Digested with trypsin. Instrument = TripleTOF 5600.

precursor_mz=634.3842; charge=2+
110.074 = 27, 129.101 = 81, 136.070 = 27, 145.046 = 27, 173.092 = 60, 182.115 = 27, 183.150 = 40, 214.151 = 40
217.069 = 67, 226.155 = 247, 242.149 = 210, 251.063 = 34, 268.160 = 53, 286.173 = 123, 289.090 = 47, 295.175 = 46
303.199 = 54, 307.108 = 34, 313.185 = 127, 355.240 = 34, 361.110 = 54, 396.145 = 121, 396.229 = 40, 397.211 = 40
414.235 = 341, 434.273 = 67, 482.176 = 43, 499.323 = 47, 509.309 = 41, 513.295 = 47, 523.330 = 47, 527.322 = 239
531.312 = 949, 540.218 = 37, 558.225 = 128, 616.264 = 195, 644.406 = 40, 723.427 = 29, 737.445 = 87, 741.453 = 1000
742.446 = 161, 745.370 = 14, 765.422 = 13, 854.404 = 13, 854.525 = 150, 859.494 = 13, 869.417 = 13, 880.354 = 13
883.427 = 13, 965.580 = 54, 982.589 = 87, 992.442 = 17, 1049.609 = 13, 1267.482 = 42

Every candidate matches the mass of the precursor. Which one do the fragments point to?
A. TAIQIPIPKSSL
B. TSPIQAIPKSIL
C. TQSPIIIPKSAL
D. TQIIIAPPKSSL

Option A. How many b and y ions does each candidate match? 10 for A, 0 for B, 0 for C and 2 for D.

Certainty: 0.99
Annotated peaks:
- b2, 173.092
- internal PK, 226.155
- internal IQ, 242.149
- b3, 286.173
- internal AIQ, 313.185
- b4-18, 396.229
- b4-17, 397.211
- b4, 414.235
- a5, 499.323
- b5-18, 509.309
- y5-18, 513.295
- b5, 527.322
- y5, 531.312
- y6, 644.406
- y7-18, 723.427
- b7, 737.445
- y7, 741.453
- y8, 854.525
- y9-17, 965.580
- y9, 982.589